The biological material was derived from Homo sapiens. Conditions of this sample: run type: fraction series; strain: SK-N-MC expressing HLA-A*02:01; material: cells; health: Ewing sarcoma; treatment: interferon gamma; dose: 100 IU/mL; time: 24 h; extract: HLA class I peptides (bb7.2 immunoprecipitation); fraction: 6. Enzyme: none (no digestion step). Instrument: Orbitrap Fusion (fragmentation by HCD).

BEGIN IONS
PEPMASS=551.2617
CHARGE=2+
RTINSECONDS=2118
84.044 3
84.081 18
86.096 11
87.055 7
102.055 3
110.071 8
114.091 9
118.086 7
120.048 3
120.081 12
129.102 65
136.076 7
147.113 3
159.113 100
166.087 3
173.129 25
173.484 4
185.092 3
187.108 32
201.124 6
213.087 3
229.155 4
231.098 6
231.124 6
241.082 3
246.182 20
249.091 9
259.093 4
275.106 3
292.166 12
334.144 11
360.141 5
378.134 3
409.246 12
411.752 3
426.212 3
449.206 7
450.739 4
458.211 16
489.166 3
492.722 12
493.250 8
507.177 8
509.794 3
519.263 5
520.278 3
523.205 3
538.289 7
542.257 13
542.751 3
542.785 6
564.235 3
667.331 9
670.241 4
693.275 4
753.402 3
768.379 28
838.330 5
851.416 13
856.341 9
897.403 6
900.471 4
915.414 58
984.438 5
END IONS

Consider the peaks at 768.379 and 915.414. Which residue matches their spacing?
The interval measures 147.035 and matches methionine (M) with oxidation, residue mass 147.035.

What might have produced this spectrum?
SVM[Oxidation]TEEYKV
Certainty: very strong
Lower-ranked matches: none close

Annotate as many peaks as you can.
- 159.113: a2
- 915.414: y7
- 187.108: b2
- 768.379: y6
- 246.182: y2
- 84.081: imm(K-NH3)
- 458.211: y7^2+
- 851.416: y7-CH4SO
- 542.257: prec-H2O^2+
- 409.246: y3
- 492.722: b8^2+
- 292.166: int(YK)
- 334.144: b3
- 856.341: b7
- 667.331: y5
- 249.091: int(M[Oxidation]T)
- 507.177: int(M[Oxidation]TEE)
- 449.206: y7-H2O^2+
- 136.076: imm(Y)
- 538.289: y4
- 118.086: y1
- 897.403: y7-H2O
- 231.098: int(TE)
- 360.141: int(TEE)
- 838.330: b7-H2O
- 519.263: prec-CH4SO^2+
- 984.438: b8
- 259.093: int(EE)
- 693.275: b6
- 229.155: y2-NH3
- 426.212: y7-CH4SO^2+
- 378.134: int(M[Oxidation]TE)
- 542.751: prec-NH3^2+
- 523.205: int(TEEY)
- 564.235: b5
- 241.082: int(EE-H2O)
- 84.044: imm(E-H2O)
- 213.087: int(TE-H2O)
- 102.055: imm(E)
- 520.278: y4-H2O

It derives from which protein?
Far upstream element-binding protein 1 (FUBP1, Q96AE4), residues 99 to 107.

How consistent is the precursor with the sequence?
A theoretical m/z of 551.2603 puts the error at +2.6 ppm.